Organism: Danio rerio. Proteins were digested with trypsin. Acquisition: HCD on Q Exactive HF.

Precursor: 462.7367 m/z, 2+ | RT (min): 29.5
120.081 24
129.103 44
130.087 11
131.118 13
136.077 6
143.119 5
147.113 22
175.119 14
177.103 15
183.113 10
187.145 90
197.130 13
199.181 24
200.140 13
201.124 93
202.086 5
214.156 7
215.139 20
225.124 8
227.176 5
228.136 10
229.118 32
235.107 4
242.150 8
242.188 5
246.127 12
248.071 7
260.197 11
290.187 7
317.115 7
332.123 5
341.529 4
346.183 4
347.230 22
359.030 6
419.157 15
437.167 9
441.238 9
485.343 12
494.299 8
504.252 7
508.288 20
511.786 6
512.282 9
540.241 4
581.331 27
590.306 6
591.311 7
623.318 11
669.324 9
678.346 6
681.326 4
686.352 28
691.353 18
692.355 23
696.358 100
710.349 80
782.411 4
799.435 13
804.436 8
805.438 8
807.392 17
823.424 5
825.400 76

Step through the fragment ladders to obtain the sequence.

The precursor m/z of 462.7367 at charge 2+ translates to a neutral mass of 923.459 Da.

Reading the y ions from the C-terminus, with water plus a proton (19.018) as the start:
y1 147.113: +128.095 = K
y2 260.197: +113.084 = L/I
y3 347.230: +87.033 = S
y4 494.299: +147.069 = F
y5 581.331: +87.032 = S
y6 696.358: +115.027 = D
y7 825.400: +129.042 = E
Step from the final y ion to the whole peptide (MH+): 99.07 = V

Peptide: VEDSFSLK | calculated mass: 923.460 Da. Note that the steps do not separate L from I.

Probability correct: 99%
Peaks accounted for:
147.113	y1
260.197	y2
347.230	y3
494.299	y4
581.331	y5
696.358	y6
825.400	y7
229.118	b2
129.103	y1-H2O
130.087	y1-NH3
242.188	y2-H2O
678.346	y6-H2O
807.392	y7-H2O
201.124	a2
437.167	int. DSFS
120.081	immonium F